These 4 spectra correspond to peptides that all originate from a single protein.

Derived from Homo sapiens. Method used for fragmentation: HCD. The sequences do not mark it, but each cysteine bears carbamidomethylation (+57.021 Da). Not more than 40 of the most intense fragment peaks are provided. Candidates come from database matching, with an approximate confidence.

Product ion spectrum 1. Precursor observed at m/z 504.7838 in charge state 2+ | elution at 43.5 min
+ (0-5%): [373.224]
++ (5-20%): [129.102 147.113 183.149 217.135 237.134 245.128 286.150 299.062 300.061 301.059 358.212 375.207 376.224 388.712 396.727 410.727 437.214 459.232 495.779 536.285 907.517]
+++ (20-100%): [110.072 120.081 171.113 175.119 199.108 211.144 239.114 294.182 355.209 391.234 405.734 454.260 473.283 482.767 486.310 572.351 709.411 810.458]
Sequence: TPTHVGLQR
Assignment confidence: 99%
Next best: nothing close
What each peak is: 175.12 y1, 473.28 y4, 572.35 y5, 709.41 y6, 355.21 y6++, 810.46 y7, 405.73 y7++, 907.52 y8, 454.26 y8++, 199.11 b2, 437.21 b4, 536.29 b5, 286.15 y2-NH3, 396.73 y7-H2O++, 171.11 a2, 495.78 prec-H2O++, 237.13 int HV, 239.11 int TH, 110.07 imm(H)

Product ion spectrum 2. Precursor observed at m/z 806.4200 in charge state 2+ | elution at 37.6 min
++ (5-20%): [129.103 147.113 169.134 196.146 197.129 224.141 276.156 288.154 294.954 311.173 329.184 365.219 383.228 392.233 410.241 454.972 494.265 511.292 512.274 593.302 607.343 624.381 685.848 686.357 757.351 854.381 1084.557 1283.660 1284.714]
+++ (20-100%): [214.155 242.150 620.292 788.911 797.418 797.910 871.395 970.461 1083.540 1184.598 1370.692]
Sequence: QISVTLVNHSEQEK
Assignment confidence: 99%
Next best: nothing close
What each peak is: 147.11 y1, 276.16 y2, 620.29 y5, 757.35 y6, 871.40 y7, 970.46 y8, 1083.54 y9, 1184.60 y10, 1283.66 y11, 1370.69 y12, 685.85 y12++, 242.15 b2, 329.18 b3, 129.10 y1-H2O, 224.14 b2-H2O, 311.17 b3-H2O, 410.24 b4-H2O, 511.29 b5-H2O, 512.27 b5-NH3, 624.38 b6-H2O, 214.16 a2, 797.42 prec-H2O++, 797.91 prec-NH3++, 288.15 int SVT

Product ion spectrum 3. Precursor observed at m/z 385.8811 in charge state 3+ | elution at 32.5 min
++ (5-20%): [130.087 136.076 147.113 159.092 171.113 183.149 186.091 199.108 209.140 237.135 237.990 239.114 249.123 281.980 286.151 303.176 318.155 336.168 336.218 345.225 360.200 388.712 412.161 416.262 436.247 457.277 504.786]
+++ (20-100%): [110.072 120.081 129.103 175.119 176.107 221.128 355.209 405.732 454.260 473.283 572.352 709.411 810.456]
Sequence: FTPTHVGLQR
Assignment confidence: 99%
Next best: nothing close
What each peak is: 175.12 y1, 303.18 y2, 416.26 y3, 473.28 y4, 572.35 y5, 709.41 y6, 355.21 y6++, 810.46 y7, 405.73 y7++, 454.26 y8++, 504.79 y9++, 249.12 b2, 286.15 y2-NH3, 221.13 a2, 171.11 int GL, 199.11 int TP, 209.14 int HV-CO, 237.14 int HV, 239.11 int TH, 318.16 int PTH-H2O, 336.17 int PTH, 110.07 imm(H), 120.08 imm(F)

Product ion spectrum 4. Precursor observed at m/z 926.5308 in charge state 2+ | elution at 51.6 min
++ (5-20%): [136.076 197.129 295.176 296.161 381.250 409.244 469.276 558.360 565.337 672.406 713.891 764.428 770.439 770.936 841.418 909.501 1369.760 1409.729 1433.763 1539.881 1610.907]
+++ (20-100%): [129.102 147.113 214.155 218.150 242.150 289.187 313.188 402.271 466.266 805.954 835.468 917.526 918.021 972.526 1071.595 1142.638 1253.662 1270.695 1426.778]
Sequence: QLAIGVQAVHYNGVLAAK
Assignment confidence: 99%
Next best: nothing close
What each peak is: 147.11 y1, 218.15 y2, 289.19 y3, 402.27 y4, 558.36 y6, 672.41 y7, 835.47 y8, 972.53 y9, 1071.60 y10, 1142.64 y11, 1270.70 y12, 1369.76 y13, 1426.78 y14, 713.89 y14++, 1539.88 y15, 770.44 y15++, 1610.91 y16, 805.95 y16++, 242.15 b2, 313.19 b3, 129.10 y1-H2O, 1253.66 y12-NH3, 295.18 b3-H2O, 296.16 b3-NH3, 409.24 b4-NH3, 466.27 b5-NH3, 565.34 b6-NH3, 764.43 b8-NH3, 1433.76 b14-NH3, 214.16 a2, 917.53 prec-H2O++, 918.02 prec-NH3++, 136.08 imm(Y), 770.94 y15++ iso1

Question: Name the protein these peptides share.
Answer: Protein 4.2 (EPB42, P16452).

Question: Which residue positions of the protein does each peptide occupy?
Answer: QISVTLVNHSEQEK (492-505), QLAIGVQAVHYNGVLAAK (508-525), FTPTHVGLQR (654-663), TPTHVGLQR (655-663).

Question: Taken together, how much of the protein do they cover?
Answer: The covered part amounts to 42 of 691 residues (6%).